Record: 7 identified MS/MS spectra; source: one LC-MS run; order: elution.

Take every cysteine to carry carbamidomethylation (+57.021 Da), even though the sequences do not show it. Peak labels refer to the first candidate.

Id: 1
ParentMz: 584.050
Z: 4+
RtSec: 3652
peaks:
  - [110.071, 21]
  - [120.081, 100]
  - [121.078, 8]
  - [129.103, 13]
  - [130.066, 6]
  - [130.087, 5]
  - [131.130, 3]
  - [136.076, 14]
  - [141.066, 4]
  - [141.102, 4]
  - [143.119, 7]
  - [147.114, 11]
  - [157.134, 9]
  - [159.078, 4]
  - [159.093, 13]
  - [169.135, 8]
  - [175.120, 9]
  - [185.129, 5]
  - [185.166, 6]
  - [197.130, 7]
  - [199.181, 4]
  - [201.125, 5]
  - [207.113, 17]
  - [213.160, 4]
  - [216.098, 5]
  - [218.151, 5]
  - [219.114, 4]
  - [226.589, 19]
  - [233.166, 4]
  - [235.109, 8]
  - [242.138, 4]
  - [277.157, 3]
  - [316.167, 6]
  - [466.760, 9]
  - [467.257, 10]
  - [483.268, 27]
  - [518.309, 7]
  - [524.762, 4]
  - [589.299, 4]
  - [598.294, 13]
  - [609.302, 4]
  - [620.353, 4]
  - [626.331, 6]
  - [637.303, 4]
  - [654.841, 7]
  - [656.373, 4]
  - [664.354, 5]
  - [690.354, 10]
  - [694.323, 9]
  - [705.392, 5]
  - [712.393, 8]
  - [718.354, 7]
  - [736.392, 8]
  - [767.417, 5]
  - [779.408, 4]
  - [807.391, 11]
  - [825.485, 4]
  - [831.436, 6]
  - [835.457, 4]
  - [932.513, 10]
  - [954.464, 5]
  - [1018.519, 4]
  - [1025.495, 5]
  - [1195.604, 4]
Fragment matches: 147.114 -> y(1)+ +K; 218.151 -> y(2)+ +A; 626.331 -> y(6)+; 467.257 -> y(9)++ +GHL; 524.762 -> y(10)++ +D; 1195.604 -> y(11)+ +F; 598.294 -> y(11)++; 654.841 -> y(12)++ +I; 690.354 -> y(13)++ +A; 637.303 -> b(6)+; 694.323 -> b(7)+ +G; 807.391 -> b(8)+ +L; 954.464 -> b(9)+ +F; 1025.495 -> b(10)+ +A; 129.103 -> y(1)-H2O+; 130.087 -> y(1)-NH3+; 201.125 -> y(2)-NH3+; 609.302 -> y(6)-NH3+; 589.299 -> y(11)-H2O++; 779.408 -> a(8)+; 157.134 -> int. AI-CO; 185.129 -> int. AI; 219.114 -> int. FA; 110.071 -> imm(H); 120.081 -> imm(F)
Candidate sequences:
* VDGHDLGLFAIFDGHLGHDVAK	near certain
Intensity explained: 49%
Residues whose order the peaks leave open: V1-L6, G14-L16, G17-V20

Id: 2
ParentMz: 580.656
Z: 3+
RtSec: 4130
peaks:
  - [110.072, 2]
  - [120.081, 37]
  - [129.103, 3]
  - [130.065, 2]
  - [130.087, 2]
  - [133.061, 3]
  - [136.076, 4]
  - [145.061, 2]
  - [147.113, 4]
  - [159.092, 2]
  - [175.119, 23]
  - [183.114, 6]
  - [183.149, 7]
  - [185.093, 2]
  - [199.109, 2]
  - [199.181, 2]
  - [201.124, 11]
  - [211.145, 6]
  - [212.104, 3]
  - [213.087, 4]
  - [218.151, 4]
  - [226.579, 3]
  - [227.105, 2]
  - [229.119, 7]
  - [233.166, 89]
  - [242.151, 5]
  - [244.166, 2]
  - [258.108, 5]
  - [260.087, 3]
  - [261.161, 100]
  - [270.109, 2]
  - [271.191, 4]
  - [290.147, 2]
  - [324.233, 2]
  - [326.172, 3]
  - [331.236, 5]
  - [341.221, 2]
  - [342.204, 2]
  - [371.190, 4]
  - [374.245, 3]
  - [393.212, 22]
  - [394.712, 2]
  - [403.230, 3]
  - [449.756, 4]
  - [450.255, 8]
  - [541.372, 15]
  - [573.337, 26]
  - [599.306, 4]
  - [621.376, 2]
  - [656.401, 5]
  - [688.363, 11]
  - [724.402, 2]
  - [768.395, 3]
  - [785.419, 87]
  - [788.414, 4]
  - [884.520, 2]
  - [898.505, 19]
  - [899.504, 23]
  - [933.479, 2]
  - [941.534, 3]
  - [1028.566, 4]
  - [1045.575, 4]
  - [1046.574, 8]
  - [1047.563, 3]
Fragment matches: 147.113 -> y(1)+ +K; 218.151 -> y(2)+ +A; 331.236 -> y(3)+ +I; 541.372 -> y(5)+ +PI; 271.191 -> y(5)++; 656.401 -> y(6)+ +D; 884.520 -> y(8)+ +DL; 941.534 -> y(9)+ +G; 1028.566 -> y(10)+ +S; 229.119 -> b(2)+ +EV; 342.204 -> b(3)+ +L; 599.306 -> b(5)+ +QE; 129.103 -> y(1)-H2O+; 130.087 -> y(1)-NH3+; 201.124 -> a(2)+
Candidate sequences:
* EVLQELSGDLDPIIAK	very likely
Intensity explained: 12%
Residues whose order the peaks leave open: E1-V2, Q4-E5, D9-L10, P12-I13
Looks chimeric with: IFLPDGLLDR (2+, m/z 579.83): 175.119 -> y(1)+; 261.161 -> b(2)+; 290.147 -> y(2)+; 374.245 -> b(3)+; 403.230 -> y(3)+; 573.337 -> y(5)+; 688.363 -> y(6)+; 785.419 -> y(7)+; 898.505 -> y(8)+; 1045.575 -> y(9)+

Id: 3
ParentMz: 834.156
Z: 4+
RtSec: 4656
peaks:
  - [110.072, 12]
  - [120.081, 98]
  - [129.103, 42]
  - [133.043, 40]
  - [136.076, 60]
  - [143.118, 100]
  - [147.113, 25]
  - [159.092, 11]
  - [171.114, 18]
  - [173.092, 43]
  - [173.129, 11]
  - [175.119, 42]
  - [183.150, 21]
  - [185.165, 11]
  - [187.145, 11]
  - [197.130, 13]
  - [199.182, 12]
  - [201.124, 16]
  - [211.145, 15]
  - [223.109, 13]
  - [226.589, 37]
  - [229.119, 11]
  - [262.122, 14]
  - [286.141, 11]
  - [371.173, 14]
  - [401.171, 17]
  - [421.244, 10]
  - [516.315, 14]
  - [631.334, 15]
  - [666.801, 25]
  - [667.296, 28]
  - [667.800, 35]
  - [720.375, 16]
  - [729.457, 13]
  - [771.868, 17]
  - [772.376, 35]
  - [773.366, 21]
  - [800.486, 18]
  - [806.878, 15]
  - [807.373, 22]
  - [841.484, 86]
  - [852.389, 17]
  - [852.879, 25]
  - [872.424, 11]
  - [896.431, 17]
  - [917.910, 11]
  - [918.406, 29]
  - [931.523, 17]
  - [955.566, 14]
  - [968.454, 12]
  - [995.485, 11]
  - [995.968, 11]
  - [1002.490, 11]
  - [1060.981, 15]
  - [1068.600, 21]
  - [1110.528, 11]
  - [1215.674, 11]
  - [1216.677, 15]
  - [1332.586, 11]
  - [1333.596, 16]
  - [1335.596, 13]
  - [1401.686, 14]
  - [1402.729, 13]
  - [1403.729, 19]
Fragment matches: 175.119 -> y(1)+ +R; 516.315 -> y(4)+ +IID; 631.334 -> y(5)+ +D; 841.484 -> y(7)+ +PL; 421.244 -> y(7)++; 1068.600 -> y(9)+ +NL; 1215.674 -> y(10)+ +F; 896.431 -> y(15)++; 1332.586 -> b(12)+; 666.801 -> b(12)++; 771.868 -> b(14)++ +PL; 286.141 -> int. VGE; 371.173 -> int. PLC; 120.081 -> imm(F); 133.043 -> imm(C(cam)); 1216.677 -> y(10)+ M+1; 1333.596 -> b(12)+ M+1
Candidate sequences:
* KMDNCKPCGGAIPLCMVGEFNLPLDIIDR	very likely
Intensity explained: 33%
Residues whose order the peaks leave open: K1-I12, P13-L14, C15-E19, N21-L22, P23-L24, I26-D28

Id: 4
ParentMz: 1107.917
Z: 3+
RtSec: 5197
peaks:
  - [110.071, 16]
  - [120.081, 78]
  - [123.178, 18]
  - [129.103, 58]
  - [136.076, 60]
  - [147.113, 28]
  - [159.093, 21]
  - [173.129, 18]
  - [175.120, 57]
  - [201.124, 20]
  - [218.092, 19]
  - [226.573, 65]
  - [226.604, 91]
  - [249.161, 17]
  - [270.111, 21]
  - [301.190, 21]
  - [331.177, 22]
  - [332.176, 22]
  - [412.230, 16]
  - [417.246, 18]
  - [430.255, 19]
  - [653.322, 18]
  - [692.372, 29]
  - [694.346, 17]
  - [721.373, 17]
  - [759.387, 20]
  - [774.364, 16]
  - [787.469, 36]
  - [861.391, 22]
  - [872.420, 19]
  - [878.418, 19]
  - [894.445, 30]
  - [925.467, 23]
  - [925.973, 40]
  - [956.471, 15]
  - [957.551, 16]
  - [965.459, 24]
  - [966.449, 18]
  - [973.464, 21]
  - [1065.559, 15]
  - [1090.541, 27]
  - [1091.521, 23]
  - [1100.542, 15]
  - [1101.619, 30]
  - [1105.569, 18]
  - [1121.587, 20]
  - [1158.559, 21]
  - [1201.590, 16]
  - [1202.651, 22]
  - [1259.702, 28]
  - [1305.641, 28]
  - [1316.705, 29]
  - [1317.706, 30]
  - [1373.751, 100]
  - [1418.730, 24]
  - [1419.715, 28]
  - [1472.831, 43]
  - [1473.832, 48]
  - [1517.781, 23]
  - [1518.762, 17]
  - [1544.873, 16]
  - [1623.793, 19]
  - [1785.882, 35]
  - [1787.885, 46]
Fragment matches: 175.120 -> y(1)+ +R; 417.246 -> y(3)+ +LE; 787.469 -> y(7)+; 1101.619 -> y(11)+; 1202.651 -> y(12)+ +T; 1259.702 -> y(13)+ +G; 1316.705 -> y(14)+ +G; 1373.751 -> y(15)+ +G; 1472.831 -> y(16)+ +V; 973.464 -> b(9)+; 1158.559 -> b(11)+ +QG; 1305.641 -> b(12)+ +F; 653.322 -> b(12)++; 1418.730 -> b(13)+ +L; 1517.781 -> b(14)+ +V; 759.387 -> b(14)++; 925.467 -> b(17)++ +FNA; 120.081 -> imm(F); 925.973 -> b(17)++ M+1; 1317.706 -> y(14)+ M+1; 1473.832 -> y(16)+ M+1
Candidate sequences:
* KLADNCTGLQGFLVFNAVGGGTGSGLGSLLLER	very likely
Intensity explained: 40%
Residues whose order the peaks leave open: K1-L9, Q10-G11, F15-A17, G23-L26, G27-L30, L31-E32

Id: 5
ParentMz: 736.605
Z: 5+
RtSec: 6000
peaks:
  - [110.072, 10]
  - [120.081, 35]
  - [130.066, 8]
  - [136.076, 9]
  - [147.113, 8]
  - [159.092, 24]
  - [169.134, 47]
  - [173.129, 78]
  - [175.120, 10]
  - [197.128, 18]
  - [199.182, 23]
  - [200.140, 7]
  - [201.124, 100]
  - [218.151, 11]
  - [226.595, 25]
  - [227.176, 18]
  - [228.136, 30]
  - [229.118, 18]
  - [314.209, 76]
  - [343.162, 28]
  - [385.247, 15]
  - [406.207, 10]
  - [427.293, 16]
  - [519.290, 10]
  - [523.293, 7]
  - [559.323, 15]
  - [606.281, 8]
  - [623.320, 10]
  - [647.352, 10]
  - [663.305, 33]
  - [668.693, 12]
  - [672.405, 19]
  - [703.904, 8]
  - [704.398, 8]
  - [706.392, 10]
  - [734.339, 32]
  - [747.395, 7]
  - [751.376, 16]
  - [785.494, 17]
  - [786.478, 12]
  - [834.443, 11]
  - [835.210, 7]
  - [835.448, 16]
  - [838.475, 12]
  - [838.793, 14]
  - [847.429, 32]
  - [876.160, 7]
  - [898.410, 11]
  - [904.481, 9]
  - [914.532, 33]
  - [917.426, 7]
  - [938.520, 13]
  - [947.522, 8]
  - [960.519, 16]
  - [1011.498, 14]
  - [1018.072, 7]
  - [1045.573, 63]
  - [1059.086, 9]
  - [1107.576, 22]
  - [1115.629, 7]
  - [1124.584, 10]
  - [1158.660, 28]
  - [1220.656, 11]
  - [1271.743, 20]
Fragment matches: 175.120 -> y(1)+ +R; 606.281 -> y(4)+ +HMY; 663.305 -> y(5)+ +G; 734.339 -> y(6)+ +A; 847.429 -> y(7)+ +I; 960.519 -> y(8)+ +L; 1107.576 -> y(9)+ +F; 1220.656 -> y(10)+ +L; 838.475 -> y(22)+++; 876.160 -> y(23)+++ +L; 228.136 -> b(3)+ +GGL; 343.162 -> b(4)+ +D; 200.140 -> a(3)+; 110.072 -> imm(H); 120.081 -> imm(F); 136.076 -> imm(Y); 159.092 -> imm(W)
Candidate sequences:
* GGLDPVTGGLWLTDIAHHHLAIAILFLIAGHMYR	very likely
Intensity explained: 26%
Residues whose order the peaks leave open: G1-L3, P5-W11, T13-I24, H31-Y33
Looks chimeric with: TVLIMELINNIAK (2+, m/z 736.44): 147.113 -> y(1)+; 201.124 -> b(2)+; 218.151 -> y(2)+; 314.209 -> b(3)+; 427.293 -> b(4)+; 559.323 -> y(5)+; 672.405 -> y(6)+; 785.494 -> y(7)+; 914.532 -> y(8)+; 1045.573 -> y(9)+; 1158.660 -> y(10)+; 1271.743 -> y(11)+

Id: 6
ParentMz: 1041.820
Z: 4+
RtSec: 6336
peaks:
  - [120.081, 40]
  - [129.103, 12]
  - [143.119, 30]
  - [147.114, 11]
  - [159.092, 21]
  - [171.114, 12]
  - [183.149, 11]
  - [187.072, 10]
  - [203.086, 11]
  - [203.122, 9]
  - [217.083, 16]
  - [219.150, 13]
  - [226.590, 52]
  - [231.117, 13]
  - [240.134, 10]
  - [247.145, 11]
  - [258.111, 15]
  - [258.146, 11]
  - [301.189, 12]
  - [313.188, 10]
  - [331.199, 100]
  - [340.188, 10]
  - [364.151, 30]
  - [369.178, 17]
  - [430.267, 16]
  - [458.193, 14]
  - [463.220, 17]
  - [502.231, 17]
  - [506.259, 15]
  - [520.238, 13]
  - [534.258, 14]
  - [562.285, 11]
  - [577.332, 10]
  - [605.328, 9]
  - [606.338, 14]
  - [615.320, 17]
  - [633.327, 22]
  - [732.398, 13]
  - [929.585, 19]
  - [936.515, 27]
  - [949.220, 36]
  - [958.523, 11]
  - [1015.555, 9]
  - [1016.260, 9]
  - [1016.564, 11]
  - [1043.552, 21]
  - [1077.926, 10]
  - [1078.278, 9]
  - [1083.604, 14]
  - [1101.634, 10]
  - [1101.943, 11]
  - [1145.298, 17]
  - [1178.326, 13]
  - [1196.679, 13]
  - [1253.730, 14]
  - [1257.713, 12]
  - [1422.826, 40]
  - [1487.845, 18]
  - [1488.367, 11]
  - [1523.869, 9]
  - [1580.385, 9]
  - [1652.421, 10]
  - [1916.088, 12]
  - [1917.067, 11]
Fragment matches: 147.114 -> y(1)+ +K; 331.199 -> y(3)+ +PS; 430.267 -> y(4)+ +V; 577.332 -> y(5)+ +F; 936.515 -> y(8)+ +PYV; 1916.088 -> y(17)+; 958.523 -> y(17)++; 1083.604 -> y(19)++ +HL; 1196.679 -> y(21)++ +LL; 1422.826 -> y(25)++; 1580.385 -> y(28)++ +DAE; 171.114 -> b(2)+ +GI; 258.146 -> b(3)+ +S; 534.258 -> b(5)+ +EF; 633.327 -> b(6)+ +V; 732.398 -> b(7)+ +V; 129.103 -> y(1)-H2O+; 313.188 -> y(3)-H2O+; 240.134 -> b(3)-H2O+; 369.178 -> b(4)-H2O+; 615.320 -> b(6)-H2O+; 143.119 -> a(2)+; 506.259 -> a(5)+; 605.328 -> a(6)+; 187.072 -> int. AD; 203.086 -> int. MA; 203.122 -> int. VM-CO; 217.083 -> int. SE; 219.150 -> int. FV-CO; 231.117 -> int. VM; 247.145 -> int. FV; 258.111 -> int. AAD; 340.188 -> int. EPL; 364.151 -> int. SEF; 463.220 -> int. SEFV; 120.081 -> imm(F)
Candidate sequences:
* GISEFVVMAADAEPLEILLHLPLLAEDKNVPYVFVPSK	very likely
Intensity explained: 60%
Residues whose order the peaks leave open: G1-I2, E4-F5, M8-A10, D11-E13, P14-I17, H20-L21, P22-V30, P31-V33, P36-S37

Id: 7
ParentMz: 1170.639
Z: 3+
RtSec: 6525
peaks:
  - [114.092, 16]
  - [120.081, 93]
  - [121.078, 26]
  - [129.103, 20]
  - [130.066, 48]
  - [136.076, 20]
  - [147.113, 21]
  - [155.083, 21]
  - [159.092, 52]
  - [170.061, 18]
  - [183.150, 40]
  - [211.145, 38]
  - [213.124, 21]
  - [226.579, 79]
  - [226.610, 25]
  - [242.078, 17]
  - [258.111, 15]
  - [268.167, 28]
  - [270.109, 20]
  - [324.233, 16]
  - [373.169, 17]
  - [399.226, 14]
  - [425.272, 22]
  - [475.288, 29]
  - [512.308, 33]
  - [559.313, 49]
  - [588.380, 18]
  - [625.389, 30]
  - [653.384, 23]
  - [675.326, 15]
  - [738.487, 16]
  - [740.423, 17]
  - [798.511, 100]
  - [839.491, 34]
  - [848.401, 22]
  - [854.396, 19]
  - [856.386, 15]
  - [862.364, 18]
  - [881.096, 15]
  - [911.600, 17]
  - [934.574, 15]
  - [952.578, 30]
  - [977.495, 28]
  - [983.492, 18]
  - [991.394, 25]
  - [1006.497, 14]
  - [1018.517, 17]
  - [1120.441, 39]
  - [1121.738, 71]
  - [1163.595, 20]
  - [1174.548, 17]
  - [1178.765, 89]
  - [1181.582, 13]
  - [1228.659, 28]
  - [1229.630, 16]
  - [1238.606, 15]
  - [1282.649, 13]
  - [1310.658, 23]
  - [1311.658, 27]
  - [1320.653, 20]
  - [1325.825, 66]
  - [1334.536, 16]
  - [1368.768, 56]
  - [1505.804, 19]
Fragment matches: 147.113 -> y(1)+ +K; 475.288 -> y(4)+ +TVQ; 588.380 -> y(5)+ +I; 798.511 -> y(7)+ +PI; 911.600 -> y(8)+ +L; 1121.738 -> y(10)+ +PL; 1178.765 -> y(11)+ +G; 1325.825 -> y(12)+ +F; 399.226 -> b(4)+; 512.308 -> b(5)+ +I; 625.389 -> b(6)+ +L; 738.487 -> b(7)+ +L; 952.578 -> b(9)+ +DV; 129.103 -> y(1)-H2O+; 934.574 -> b(9)-H2O+; 268.167 -> int. GPL; 120.081 -> imm(F)
Candidate sequences:
* ISPTILLDVPEASSMMQEEIFGPLLPIITVQK	very likely
Intensity explained: 37%
Residues whose order the peaks leave open: I1-T4, D8-V9, P10-I20, P23-L24, P26-I27, T29-Q31

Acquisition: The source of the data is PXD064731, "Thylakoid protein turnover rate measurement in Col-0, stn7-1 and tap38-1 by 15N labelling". Sampled organism(s): Arabidopsis thaliana. The sample: strain: Col-0; genotype: wild type; treatment: 15N metabolic labelling. Peptides were produced with trypsin as the protease. MS2 spectra: HCD, acquired on Orbitrap Exploris 240.